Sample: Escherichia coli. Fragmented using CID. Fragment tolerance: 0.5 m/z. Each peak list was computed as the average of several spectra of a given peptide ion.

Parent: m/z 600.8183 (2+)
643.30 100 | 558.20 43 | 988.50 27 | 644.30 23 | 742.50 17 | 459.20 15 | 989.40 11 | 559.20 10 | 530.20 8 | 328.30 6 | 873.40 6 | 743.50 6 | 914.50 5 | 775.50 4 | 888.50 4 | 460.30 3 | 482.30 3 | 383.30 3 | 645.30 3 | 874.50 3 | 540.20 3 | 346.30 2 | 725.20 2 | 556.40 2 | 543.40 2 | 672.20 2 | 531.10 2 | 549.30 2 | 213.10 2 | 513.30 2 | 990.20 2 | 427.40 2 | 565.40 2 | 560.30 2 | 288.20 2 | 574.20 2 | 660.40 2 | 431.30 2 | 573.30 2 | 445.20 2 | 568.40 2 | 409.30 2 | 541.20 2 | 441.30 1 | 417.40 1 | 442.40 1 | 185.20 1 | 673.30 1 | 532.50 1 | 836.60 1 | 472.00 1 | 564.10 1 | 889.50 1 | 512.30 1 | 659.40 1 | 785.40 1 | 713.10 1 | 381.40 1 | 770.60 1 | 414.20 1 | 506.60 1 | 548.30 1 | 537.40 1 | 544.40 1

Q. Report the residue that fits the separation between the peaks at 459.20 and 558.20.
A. Here the gap is 99.00, a match for valine (V) with its residue mass of 99.07.

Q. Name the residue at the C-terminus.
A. Arginine (R)

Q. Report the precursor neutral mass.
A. 1199.622 Da, obtained as 2 × (m/z − 1.00728).

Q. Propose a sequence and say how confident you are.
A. LVDMVPEELR (confidence 99%)

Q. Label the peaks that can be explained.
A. 643.30 [y5+]; 558.20 [b5+]; 988.50 [y8+]; 644.30 [y5+ isotope]; 742.50 [y6+]; 459.20 [b4+]; 989.40 [y8+ isotope]; 559.20 [b5+ isotope]; 530.20 [a5+]; 328.30 [b3+]; 873.40 [y7+]; 743.50 [y6+ isotope]; 460.30 [b4+ isotope]; 874.50 [y7+ isotope]; 540.20 [b5-H2O+]

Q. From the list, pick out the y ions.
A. y5, y6, y7 and y8.

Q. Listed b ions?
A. b3, b4 and b5.

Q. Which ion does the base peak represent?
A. Assignment for m/z 643.30: y5+, i.e. the last 5 residues (PEELR), charge 1+.

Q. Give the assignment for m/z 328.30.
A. It is b3+ at m/z 328.30: the first 3 residues (LVD), charge 1+.